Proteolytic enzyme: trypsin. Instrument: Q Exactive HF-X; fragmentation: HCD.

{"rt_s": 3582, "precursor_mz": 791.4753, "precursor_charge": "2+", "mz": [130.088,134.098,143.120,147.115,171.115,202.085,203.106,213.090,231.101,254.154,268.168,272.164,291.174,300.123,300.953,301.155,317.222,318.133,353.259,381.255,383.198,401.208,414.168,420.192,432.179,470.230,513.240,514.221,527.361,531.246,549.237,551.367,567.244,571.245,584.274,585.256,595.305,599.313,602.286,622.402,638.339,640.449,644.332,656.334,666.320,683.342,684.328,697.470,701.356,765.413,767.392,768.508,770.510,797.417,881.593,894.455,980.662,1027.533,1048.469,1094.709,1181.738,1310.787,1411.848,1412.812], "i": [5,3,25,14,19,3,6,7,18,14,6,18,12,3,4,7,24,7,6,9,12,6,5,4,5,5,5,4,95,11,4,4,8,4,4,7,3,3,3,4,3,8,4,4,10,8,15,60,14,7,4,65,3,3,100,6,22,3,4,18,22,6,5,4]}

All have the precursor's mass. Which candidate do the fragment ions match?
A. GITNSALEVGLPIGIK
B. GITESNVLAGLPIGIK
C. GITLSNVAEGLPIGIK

The answer is B, GITESNVLAGLPIGIK.

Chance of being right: 99%
Ions assigned: 130.088 = y1-NH3; 143.120 = a2; 147.115 = y1; 171.115 = b2; 202.085 = internal-SN; 203.106 = internal-TE-CO; 213.090 = internal-TE-H2O; 231.101 = internal-TE; 254.154 = b3-H2O; 268.168 = internal-GLP; 272.164 = b3; 300.123 = internal-TES-H2O; 301.155 = internal-SNV; 317.222 = y3; 318.133 = internal-TES; 381.255 = internal-GLPI; 383.198 = b4-H2O; 401.208 = b4; 432.179 = internal-TESN; 470.230 = b5-H2O; 527.361 = y5; 584.274 = b6-H2O; 585.256 = b6-NH3; 602.286 = b6; 640.449 = y6; 683.342 = b7-H2O; 684.328 = b7-NH3; 697.470 = y7; 701.356 = b7; 768.508 = y8; 797.417 = b8-NH3; 881.593 = y9; 980.662 = y10; 1094.709 = y11; 1181.738 = y12; 1310.787 = y13